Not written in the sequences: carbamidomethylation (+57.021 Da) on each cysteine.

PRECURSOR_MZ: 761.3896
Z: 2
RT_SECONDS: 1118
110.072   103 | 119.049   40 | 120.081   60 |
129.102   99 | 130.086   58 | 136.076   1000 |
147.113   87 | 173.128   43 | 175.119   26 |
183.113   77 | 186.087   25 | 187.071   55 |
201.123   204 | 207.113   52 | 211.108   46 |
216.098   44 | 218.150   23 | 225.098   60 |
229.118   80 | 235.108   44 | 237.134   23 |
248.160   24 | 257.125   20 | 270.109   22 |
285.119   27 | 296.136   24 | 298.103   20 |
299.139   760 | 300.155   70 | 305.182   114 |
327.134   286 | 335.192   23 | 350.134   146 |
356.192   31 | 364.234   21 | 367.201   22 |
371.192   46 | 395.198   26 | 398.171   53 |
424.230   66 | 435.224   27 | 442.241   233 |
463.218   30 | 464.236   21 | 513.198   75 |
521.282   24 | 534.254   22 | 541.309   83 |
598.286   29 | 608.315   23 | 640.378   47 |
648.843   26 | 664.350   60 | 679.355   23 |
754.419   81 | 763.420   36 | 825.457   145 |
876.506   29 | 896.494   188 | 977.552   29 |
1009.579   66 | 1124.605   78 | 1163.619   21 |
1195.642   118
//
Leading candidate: YYADLAANVVHSAK (prob. 99%)
Modifications: none; Theoretical neutral mass: 1520.7623 Da; Precursor mass error: +1.5 ppm; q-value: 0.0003; Observed mass: 1520.765 Da; Order not fixed by the main ion series: none
Peaks accounted for:
- 147.113: y1
- 218.150: y2
- 305.182: y3
- 442.241: y4
- 541.309: y5
- 640.378: y6
- 754.419: y7
- 825.457: y8
- 896.494: y9
- 1009.579: y10
- 1124.605: y11
- 1195.642: y12
- 327.134: b2
- 398.171: b3
- 513.198: b4
- 129.102: y1-H2O
- 130.086: y1-NH3
- 201.123: y2-NH3
- 424.230: y4-H2O
- 299.139: a2
- 186.087: AN internal
- 187.071: AD internal
- 207.113: YA-CO internal
- 225.098: HS internal
- 229.118: DL internal
- 235.108: YA internal
- 237.134: VH internal
- 257.125: AAN internal
- 296.136: HSA internal
- 300.155: ADL internal
- 350.134: YAD internal
- 356.192: AANV internal
- 371.192: ADLA internal
- 463.218: YADL internal
- 110.072: imm(H)
- 136.076: imm(Y)

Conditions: Cleavage enzyme: trypsin. How were the spectra acquired? On Q Exactive, using HCD.